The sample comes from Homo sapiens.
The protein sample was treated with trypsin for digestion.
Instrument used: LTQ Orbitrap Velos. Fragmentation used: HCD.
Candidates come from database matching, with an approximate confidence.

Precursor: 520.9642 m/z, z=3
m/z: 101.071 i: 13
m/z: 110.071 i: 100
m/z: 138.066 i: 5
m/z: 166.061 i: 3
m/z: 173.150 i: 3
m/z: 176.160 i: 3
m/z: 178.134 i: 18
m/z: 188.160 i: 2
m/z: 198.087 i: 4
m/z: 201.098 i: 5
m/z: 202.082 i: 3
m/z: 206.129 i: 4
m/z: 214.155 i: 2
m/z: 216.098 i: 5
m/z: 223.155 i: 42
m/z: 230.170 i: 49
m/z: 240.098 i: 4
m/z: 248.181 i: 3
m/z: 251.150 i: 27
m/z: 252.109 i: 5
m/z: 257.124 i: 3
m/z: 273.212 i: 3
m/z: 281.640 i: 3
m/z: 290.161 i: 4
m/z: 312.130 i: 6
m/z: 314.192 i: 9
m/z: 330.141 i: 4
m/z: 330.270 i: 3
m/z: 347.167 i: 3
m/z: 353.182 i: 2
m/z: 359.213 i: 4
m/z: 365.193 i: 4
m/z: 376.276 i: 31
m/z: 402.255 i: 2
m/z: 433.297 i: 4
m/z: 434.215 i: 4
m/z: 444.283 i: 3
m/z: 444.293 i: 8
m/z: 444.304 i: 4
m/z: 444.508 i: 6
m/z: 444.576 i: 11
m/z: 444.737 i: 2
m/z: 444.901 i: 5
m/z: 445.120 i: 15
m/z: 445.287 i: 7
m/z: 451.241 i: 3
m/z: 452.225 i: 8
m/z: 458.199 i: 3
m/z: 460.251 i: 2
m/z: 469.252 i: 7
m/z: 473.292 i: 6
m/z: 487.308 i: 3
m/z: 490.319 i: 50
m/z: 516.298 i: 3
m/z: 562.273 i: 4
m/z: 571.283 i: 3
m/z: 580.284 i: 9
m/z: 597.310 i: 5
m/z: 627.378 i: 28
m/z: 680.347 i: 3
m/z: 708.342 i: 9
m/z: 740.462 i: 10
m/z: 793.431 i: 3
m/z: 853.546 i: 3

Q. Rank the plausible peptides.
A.
* HLGGSQQLLHNK(tmt) 0.99

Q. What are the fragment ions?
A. 376.276 -> y1, 490.319 -> y2, 627.378 -> y3, 314.192 -> y3²⁺, 740.462 -> y4, 853.546 -> y5, 251.150 -> b2, 365.193 -> b4, 452.225 -> b5, 580.284 -> b6, 708.342 -> b7, 473.292 -> y2-NH3, 290.161 -> b3-H2O, 434.215 -> b5-H2O, 562.273 -> b6-H2O, 281.640 -> b6-H2O²⁺, 223.155 -> a2, 680.347 -> a7, 198.087 -> internal-SQ-H2O, 202.082 -> internal-GGS, 216.098 -> internal-SQ, 252.109 -> internal-HN, 257.124 -> internal-QQ, 330.141 -> internal-GGSQ, 101.071 -> immonium Q, 110.071 -> immonium H, 230.170 -> cleaved tag

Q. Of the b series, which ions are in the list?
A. b2, b4, b5, b6 and b7.